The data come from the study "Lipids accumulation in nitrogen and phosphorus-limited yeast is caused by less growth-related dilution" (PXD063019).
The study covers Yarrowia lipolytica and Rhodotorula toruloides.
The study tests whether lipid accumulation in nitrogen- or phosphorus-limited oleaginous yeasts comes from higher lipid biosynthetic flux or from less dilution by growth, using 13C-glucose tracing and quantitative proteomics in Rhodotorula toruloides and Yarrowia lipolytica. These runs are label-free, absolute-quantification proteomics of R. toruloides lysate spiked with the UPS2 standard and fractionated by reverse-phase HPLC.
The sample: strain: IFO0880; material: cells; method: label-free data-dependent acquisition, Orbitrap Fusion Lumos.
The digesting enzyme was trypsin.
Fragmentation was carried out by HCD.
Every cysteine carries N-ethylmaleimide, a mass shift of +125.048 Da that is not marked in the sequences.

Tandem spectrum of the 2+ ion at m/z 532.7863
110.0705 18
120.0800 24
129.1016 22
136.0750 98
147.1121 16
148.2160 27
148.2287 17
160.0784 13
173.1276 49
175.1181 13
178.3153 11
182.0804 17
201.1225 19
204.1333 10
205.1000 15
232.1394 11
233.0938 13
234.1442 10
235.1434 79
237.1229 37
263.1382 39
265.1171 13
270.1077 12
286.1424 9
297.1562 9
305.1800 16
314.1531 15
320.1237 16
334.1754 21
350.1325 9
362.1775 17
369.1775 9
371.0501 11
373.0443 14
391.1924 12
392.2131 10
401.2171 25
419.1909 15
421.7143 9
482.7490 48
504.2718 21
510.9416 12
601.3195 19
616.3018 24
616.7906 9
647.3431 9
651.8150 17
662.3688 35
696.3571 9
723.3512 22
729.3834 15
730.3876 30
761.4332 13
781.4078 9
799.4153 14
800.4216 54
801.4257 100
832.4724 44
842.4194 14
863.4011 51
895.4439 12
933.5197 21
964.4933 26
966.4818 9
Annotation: 147.1121 is y1 +K, 234.1442 is y2 +S, 662.3688 is y6, 761.4332 is y7 +V, 832.4724 is y8 +A, 933.5197 is y9 +T, 233.0938 is b2 +MT, 129.1016 is y1-H2O, 205.1000 is a2
Putative IDs:
#1 MTAVVESISK (90%)
Elemental formula: C45H81N11O16S | Monoisotopic mass: 1063.5583 Da | Share of listed intensity explained: 13% | Bonds covered: 6 of 9 | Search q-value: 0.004 | Protein match: SCO1/SenC-domain containing protein (FGENESH: predicted gene_5.274, A0A0K3CD96) | Position in protein: 150-159 | Taxon: Rhodotorula toruloides | Measured neutral mass: 1063.558 Da